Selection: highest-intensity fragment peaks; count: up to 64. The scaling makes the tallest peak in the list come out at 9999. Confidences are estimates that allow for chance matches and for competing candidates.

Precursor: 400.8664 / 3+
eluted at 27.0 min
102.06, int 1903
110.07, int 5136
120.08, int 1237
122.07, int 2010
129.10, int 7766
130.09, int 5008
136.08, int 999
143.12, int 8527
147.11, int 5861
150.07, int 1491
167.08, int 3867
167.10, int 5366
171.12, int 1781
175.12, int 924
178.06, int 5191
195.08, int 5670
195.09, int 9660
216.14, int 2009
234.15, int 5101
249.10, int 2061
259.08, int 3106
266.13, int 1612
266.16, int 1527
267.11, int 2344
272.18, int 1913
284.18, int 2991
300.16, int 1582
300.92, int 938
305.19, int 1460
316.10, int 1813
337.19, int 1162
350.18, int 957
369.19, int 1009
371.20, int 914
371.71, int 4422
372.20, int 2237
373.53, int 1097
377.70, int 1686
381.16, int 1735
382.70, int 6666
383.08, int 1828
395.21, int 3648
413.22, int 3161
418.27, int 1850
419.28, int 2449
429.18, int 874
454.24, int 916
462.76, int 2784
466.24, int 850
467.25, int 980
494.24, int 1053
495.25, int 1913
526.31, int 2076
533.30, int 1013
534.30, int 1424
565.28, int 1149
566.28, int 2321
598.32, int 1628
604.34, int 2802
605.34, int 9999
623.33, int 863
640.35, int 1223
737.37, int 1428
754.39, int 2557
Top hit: EM[+15.9949]GINNIEHK (firm)
Modified residues: oxidation on M2
Monoisotopic mass: 1199.5605 Da
Share of listed intensity explained: 34%
Backbone bonds with an ion: 7 of 9
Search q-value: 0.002
Protein match: DNA phosphorothioation-dependent restriction protein DptF (dptF, A0A1D2LKS2)
Position in protein: 229-238
Taxon: Brochothrix thermosphacta
Neutral mass: 1199.577 Da
Order not shown by the fragments: E1-M2, G3-I4
Peak labels: 129.10 = y1-H2O | 147.11 = y1 | 110.07 = imm H | 130.09 = y1-NH3 | 395.21 = y3-H2O | 413.22 = y3 | 259.08 = b2-H2O | 284.18 = y2 | 462.76 = y8++ | 754.39 = y6 | 526.31 = y4 | 102.06 = a1 | 316.10 = b3-H2O | 377.70 = y6++ | 266.16 = y2-H2O | 737.37 = y6-NH3 | 640.35 = y5 | 494.24 = int. NIEH | 369.19 = y6-NH3++ | 454.24 = y8-NH3++ | 429.18 = b4-H2O | 623.33 = y5-NH3

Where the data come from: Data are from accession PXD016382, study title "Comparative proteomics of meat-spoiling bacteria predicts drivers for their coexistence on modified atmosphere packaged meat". Recorded for this sample: material: bacterial cells; medium: meat simulation medium; time: exponential growth phase. Protein digestion was performed with trypsin. MS/MS on Q Exactive HF-X, fragmentation by HCD.